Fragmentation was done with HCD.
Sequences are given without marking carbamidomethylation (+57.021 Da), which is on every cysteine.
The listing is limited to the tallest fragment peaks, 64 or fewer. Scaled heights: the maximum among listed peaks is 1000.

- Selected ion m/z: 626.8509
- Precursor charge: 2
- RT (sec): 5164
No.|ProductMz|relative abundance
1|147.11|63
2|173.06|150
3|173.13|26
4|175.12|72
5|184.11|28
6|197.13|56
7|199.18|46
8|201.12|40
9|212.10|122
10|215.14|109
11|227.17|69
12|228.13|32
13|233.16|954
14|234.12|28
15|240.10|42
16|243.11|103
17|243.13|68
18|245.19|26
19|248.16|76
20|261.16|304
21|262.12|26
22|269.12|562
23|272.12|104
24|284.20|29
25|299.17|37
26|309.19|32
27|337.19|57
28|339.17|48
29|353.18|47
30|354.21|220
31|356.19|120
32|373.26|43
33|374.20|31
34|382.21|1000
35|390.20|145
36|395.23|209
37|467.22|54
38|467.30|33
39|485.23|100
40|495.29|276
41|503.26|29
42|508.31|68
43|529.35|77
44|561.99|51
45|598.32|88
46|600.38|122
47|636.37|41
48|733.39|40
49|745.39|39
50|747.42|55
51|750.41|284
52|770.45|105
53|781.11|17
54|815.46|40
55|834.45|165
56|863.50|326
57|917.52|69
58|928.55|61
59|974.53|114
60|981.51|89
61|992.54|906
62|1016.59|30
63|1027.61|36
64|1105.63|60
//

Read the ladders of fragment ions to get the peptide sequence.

The 2+ precursor at m/z 626.8509 corresponds to a neutral mass of 1251.687 Da.

With water plus a proton (19.018) as the starting point, the y ladder from the C-terminus reads:
y1 147.11: +128.09 = K
y2 248.16: +101.05 = T
y3 395.23: +147.07 = F
y4 508.31: +113.08 = L/I
y5 636.37: +128.06 = Q
y6 750.41: +114.04 = N
y7 863.50: +113.09 = L/I
y8 992.54: +129.04 = E
y9 1105.63: +113.09 = L/I
The gap from the last y ion to the whole peptide (MH+) is 147.06, which corresponds to F

b ladder from the N-terminus, baseline proton = 1.007:
b2 261.16: +260.15 = a gap, perhaps F + L/I
b3 390.20: +129.04 = E
b 745.39: +355.19 = an open gap

The assignment is FIEINQIFTK, and calculation gives its mass as 1251.686 Da. The mass differences alone cannot distinguish L from I.

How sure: secure, 99%
Marked peaks: a_2 (233.16) | y_8 (992.54) | y_7 (863.50) | b_2 (261.16) | y_6 (750.41) | y_3 (395.23) | b_3 (390.20) | internal-INQ (356.19) | y_8-H2O (974.53) | internal-IE-CO (215.14) | internal-NQ (243.11) | internal-EINQ (485.23) | y_2 (248.16) | internal-IE (243.13) | y_4 (508.31) | y_1 (147.11) | y_9 (1105.63) | y_5 (636.37) | y_6-NH3 (733.39) | b_6 (745.39) | internal-IN (228.13) | internal-NQIF (503.26)